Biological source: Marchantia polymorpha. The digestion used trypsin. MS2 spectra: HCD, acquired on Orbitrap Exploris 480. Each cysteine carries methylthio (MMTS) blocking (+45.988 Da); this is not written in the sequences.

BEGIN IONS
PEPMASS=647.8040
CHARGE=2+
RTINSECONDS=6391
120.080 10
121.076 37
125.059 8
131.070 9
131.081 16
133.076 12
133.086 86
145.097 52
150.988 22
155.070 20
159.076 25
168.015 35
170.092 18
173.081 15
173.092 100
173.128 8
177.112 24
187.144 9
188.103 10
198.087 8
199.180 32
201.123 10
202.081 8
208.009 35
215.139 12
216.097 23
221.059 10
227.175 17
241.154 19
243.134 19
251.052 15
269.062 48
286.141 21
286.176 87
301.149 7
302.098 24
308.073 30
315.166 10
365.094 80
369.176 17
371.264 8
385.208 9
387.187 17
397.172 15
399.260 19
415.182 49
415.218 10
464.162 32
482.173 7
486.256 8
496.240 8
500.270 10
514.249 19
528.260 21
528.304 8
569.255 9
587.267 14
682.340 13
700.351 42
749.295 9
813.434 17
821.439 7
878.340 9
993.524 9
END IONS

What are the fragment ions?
{"173.092": "b(2)", "286.176": "b(3)", "365.094": "y(4)-H2O", "145.097": "a(2)", "415.182": "internal IEGD", "269.062": "y(2)", "700.351": "b(7)", "168.015": "y(1)", "464.162": "y(5)-H2O", "199.180": "internal II-CO", "308.073": "y(3)-H2O", "159.076": "internal GT", "302.098": "internal EGD", "216.097": "internal GGT", "286.141": "internal GDI", "399.260": "b(4)", "243.134": "internal IE", "813.434": "b(8)", "227.175": "internal II", "131.081": "internal GT-CO", "251.052": "y(2)-H2O", "682.340": "b(7)-H2O", "215.139": "internal IE-CO", "315.166": "internal VGGT", "385.208": "internal GDIV", "878.340": "y(9)-H2O", "749.295": "y(8)-H2O", "371.264": "a(4)", "198.087": "internal GGT-H2O", "528.304": "b(5)", "482.173": "y(5)"}

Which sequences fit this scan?
* TAIIEGDIVGGTC, 0.99

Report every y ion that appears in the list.
y1, y2 and y5.